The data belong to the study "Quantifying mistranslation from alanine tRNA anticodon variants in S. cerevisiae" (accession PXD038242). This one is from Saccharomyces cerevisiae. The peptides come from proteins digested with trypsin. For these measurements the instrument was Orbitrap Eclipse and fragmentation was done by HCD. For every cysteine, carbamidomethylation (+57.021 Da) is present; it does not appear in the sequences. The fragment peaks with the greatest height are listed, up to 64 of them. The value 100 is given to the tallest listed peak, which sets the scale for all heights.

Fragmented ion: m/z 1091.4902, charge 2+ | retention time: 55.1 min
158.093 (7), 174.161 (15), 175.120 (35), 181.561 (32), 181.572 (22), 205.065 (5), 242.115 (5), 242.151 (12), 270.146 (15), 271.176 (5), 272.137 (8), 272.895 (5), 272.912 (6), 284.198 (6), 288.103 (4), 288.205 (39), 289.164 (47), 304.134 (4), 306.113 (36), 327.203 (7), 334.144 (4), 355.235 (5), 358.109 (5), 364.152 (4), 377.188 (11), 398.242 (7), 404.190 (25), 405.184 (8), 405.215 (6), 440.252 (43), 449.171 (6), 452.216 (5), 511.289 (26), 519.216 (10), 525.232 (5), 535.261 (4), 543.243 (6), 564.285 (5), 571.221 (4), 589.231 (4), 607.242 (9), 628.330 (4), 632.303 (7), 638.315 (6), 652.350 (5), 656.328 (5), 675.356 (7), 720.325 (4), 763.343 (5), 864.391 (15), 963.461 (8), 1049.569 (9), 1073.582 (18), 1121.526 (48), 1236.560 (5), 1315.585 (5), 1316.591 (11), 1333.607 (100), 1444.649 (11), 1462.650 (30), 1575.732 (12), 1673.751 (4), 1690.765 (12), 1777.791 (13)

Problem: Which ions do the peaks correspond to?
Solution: 158.093 [y1-NH3]; 175.120 [y1]; 205.065 [internal GM[Oxidation]]; 242.115 [b3-CH4SO]; 272.137 [y2-NH3]; 288.103 [b3-H2O]; 289.164 [y2]; 304.134 [internal GM[Oxidation]V]; 306.113 [b3]; 334.144 [internal M[Oxidation]VS]; 377.188 [a4]; 404.190 [y3]; 405.184 [b4]; 449.171 [internal M[Oxidation]VSD]; 519.216 [y4]; 543.243 [b6-CH4SO]; 589.231 [b6-H2O]; 607.242 [b6]; 632.303 [y5]; 656.328 [b7-CH4SO]; 720.325 [b7]; 763.343 [y6]; 864.391 [y7]; 963.461 [y8]; 1121.526 [y10]; 1236.560 [y11]; 1315.585 [y12-H2O]; 1316.591 [y12-NH3]; 1333.607 [y12]; 1444.649 [y13-H2O]; 1462.650 [y13]; 1575.732 [y14]; 1673.751 [y15-NH3]; 1690.765 [y15]; 1777.791 [y16]

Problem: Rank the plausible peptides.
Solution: TGM[Oxidation]VSDIEPDGTVTMLDDNR
Reliability: 0.99

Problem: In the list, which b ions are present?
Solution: b3, b4, b6 and b7.

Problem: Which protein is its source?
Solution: Ubiquitin-activating enzyme E1 1 (UBA1, P22515), residues 183 to 202.

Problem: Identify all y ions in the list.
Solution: y1, y2, y3, y4, y5, y6, y7, y8, y10, y11, y12, y13, y14, y15 and y16.

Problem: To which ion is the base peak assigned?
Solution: At m/z 1333.607 the ion is y12, which denotes the last 12 residues (PDGTVTMLDDNR), charge 1+.